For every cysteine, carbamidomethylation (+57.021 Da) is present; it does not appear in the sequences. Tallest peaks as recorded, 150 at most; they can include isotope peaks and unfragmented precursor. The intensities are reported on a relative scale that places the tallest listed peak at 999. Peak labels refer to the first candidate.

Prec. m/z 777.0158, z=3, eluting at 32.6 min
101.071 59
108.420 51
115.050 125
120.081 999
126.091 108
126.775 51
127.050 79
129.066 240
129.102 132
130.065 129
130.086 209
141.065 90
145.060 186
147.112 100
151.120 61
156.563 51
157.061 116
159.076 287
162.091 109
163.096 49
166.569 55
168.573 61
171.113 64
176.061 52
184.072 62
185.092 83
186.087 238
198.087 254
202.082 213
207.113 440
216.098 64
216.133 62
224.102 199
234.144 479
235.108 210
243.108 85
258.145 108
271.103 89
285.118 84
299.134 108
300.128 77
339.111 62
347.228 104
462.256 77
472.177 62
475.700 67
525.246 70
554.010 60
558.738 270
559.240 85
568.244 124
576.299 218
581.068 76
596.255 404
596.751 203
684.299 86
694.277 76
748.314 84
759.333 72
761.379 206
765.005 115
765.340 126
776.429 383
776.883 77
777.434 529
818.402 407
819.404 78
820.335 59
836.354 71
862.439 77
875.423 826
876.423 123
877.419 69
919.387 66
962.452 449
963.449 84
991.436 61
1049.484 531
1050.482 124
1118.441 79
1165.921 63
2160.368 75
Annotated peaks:
* 101.071 = Q immonium
* 115.050 = internal GG
* 120.081 = F immonium
* 127.050 = internal SG-18
* 129.066 = internal GA
* 129.102 = y_1-18
* 130.086 = y_1-17
* 141.065 = internal GT-18
* 145.060 = internal SG
* 147.112 = y_1
* 159.076 = internal GT
* 184.072 = internal SGG-18
* 186.087 = internal GQ
* 198.087 = internal SGA-18
* 202.082 = internal SGG
* 207.113 = a_2
* 216.098 = internal SGA
* 216.133 = y_2-18
* 234.144 = y_2
* 235.108 = b_2
* 243.108 = internal QN
* 300.128 = internal GQN
* 347.228 = y_3
* 462.256 = y_4
* 525.246 = y_11^2
* 576.299 = y_5
* 694.277 = b_9
* 761.379 = y_7
* 818.402 = y_8
* 819.404 = y_8+i
* 836.354 = b_11
* 875.423 = y_9
* 876.423 = y_9+i
* 877.419 = y_9+2i
* 962.452 = y_10
* 963.449 = y_10+i
* 1049.484 = y_11
* 1050.482 = y_11+i
Peptide: FSGGSGGSGAAGGTTGASSGGGQNDLSK
Probability: 0.90
Formula: C91H145N31O41
Calculated monoisotopic mass: 2328.0214 Da
Error: +1.8 ppm
Explained intensity: 62%
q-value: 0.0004
Source protein: KH domain containing protein (Bma-nova-1, A0A4E9FP06)
Location: 427-454
Order not shown by the fragments: F1-S2, G3-G9, G12-A17, G22-Q23

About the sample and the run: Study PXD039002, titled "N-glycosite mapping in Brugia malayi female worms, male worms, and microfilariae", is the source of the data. Source organism: Brugia malayi. Conditions of this sample: material: whole worms; time: adult female; treatment: PNGase F deglycosylation in 18O water; extract: total tryptic peptides (no enrichment). Proteins were cut into peptides with trypsin. The measurements used Q Exactive as the mass spectrometer and HCD for fragmentation.